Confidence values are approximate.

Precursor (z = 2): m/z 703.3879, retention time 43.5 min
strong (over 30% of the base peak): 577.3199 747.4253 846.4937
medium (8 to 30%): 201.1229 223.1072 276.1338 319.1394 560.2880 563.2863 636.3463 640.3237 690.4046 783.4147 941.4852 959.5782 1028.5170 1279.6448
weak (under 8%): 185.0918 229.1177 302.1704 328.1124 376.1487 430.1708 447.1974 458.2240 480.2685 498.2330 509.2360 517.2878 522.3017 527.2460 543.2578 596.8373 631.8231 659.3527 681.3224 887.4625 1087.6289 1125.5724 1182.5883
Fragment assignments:
* 480.2685 = y4
* 577.3199 = y5
* 690.4046 = y6
* 747.4253 = y7
* 846.4937 = y8
* 959.5782 = y9
* 1087.6289 = y10
* 319.1394 = b3
* 447.1974 = b4
* 560.2880 = b5
* 659.3527 = b6
* 430.1708 = b4-NH3
* 543.2578 = b5-NH3
* 276.1338 = internal-FQ
Candidate peptides:
* GNFQLVGIPPAHR (confidence 99%)
Modified residues: none | Bond coverage: 7 of 12 | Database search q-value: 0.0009 | Observed mass: 1404.761 Da | Peptide ends: one end was not made by the enzyme

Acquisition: The origin of the sample is Thermochaetoides thermophila. Proteins were proteolysed with trypsin. Spectra were recorded on Orbitrap Fusion Lumos using HCD fragmentation.